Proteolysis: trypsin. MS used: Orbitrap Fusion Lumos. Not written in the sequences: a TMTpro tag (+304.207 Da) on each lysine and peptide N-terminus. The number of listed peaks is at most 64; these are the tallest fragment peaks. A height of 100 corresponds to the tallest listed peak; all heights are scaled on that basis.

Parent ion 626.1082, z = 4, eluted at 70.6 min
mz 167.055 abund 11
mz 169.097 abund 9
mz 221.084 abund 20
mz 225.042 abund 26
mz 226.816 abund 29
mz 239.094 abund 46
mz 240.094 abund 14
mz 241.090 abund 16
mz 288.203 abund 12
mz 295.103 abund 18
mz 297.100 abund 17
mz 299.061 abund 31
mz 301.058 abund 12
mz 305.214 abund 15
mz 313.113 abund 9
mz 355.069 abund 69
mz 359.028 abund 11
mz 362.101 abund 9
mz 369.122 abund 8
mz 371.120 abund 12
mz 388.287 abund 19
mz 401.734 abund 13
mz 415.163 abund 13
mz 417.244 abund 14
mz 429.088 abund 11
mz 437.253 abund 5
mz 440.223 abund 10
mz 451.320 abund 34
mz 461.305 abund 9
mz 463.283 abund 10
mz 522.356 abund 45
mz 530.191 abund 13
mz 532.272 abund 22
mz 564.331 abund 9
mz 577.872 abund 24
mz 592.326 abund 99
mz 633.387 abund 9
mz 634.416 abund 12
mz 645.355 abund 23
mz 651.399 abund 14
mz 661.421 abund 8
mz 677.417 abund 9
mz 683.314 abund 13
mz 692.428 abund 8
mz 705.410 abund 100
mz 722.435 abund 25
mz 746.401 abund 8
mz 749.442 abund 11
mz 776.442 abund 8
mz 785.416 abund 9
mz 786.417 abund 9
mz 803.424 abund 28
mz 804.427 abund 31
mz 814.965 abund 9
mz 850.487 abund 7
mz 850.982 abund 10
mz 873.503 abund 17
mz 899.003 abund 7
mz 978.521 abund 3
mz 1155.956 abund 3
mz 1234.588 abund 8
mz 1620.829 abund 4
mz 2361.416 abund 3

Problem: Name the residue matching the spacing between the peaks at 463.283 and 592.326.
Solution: The difference is 129.043, which corresponds to glutamate (E), residue mass 129.043.

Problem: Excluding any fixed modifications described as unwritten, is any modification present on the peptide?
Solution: No, there is none to report.

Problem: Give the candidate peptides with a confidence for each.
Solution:
1. SAELPAMDDLKAEAK, probability 99%

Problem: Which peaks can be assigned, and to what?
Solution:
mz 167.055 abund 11 n/a
mz 169.097 abund 9 n/a
mz 221.084 abund 20 n/a
mz 225.042 abund 26 n/a
mz 226.816 abund 29 n/a
mz 239.094 abund 46 n/a
mz 240.094 abund 14 n/a
mz 241.090 abund 16 n/a
mz 288.203 abund 12 n/a
mz 295.103 abund 18 n/a
mz 297.100 abund 17 n/a
mz 299.061 abund 31 n/a
mz 301.058 abund 12 n/a
mz 305.214 abund 15 intact tag
mz 313.113 abund 9 n/a
mz 355.069 abund 69 n/a
mz 359.028 abund 11 n/a
mz 362.101 abund 9 internal MDD
mz 369.122 abund 8 n/a
mz 371.120 abund 12 n/a
mz 388.287 abund 19 n/a
mz 401.734 abund 13 n/a
mz 415.163 abund 13 internal PAMD
mz 417.244 abund 14 n/a
mz 429.088 abund 11 n/a
mz 437.253 abund 5 n/a
mz 440.223 abund 10 n/a
mz 451.320 abund 34 y1
mz 461.305 abund 9 n/a
mz 463.283 abund 10 b2
mz 522.356 abund 45 y2
mz 530.191 abund 13 internal PAMDD
mz 532.272 abund 22 n/a
mz 564.331 abund 9 a3
mz 577.872 abund 24 y5^2
mz 592.326 abund 99 b3
mz 633.387 abund 9 y3-18
mz 634.416 abund 12 y6^2
mz 645.355 abund 23 n/a
mz 651.399 abund 14 y3
mz 661.421 abund 8 internal DLK
mz 677.417 abund 9 a4
mz 683.314 abund 13 n/a
mz 692.428 abund 8 n/a
mz 705.410 abund 100 b4
mz 722.435 abund 25 y4
mz 746.401 abund 8 n/a
mz 749.442 abund 11 y8^2
mz 776.442 abund 8 internal DDLK
mz 785.416 abund 9 n/a
mz 786.417 abund 9 n/a
mz 803.424 abund 28 n/a
mz 804.427 abund 31 n/a
mz 814.965 abund 9 y9^2
mz 850.487 abund 7 y10^2
mz 850.982 abund 10 y10^2 iso1
mz 873.503 abund 17 b6
mz 899.003 abund 7 y11^2
mz 978.521 abund 3 n/a
mz 1155.956 abund 3 n/a
mz 1234.588 abund 8 b9
mz 1620.829 abund 4 n/a
mz 2361.416 abund 3 n/a

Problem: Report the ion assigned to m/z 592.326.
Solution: m/z 592.326 = b3; the first 3 residues (SAE), charge 1+.

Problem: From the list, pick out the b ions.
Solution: b2, b3, b4, b6 and b9.